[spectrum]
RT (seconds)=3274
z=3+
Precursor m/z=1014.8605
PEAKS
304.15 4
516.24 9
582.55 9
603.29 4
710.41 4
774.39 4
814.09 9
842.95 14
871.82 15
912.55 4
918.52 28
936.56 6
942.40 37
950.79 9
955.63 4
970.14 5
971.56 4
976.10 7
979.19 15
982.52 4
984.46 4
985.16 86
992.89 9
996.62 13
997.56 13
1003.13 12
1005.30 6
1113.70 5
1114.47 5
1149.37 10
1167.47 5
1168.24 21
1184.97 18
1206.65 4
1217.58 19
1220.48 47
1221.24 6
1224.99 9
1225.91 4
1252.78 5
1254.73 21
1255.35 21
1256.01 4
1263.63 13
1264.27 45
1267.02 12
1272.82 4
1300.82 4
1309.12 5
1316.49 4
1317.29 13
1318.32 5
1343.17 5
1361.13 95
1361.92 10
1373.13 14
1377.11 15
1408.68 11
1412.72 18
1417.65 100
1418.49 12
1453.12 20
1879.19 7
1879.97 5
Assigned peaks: -
Best candidate: unknown

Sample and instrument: Sample species: Acidithiobacillus caldus. Acetone-precipitated proteins dissolved in urea/thiourea, reduced with DTT, alkylated with iodoacetamide, digested with LysC then trypsin, desalted on STAGE tips; nano-LC with a 180 min gradient, Orbitrap MS/MS, positive mode, data-dependent acquisition. Digest: trypsin. Acquisition: CID on LTQ Orbitrap Elite. Expect fragment mass errors of up to 0.5 m/z.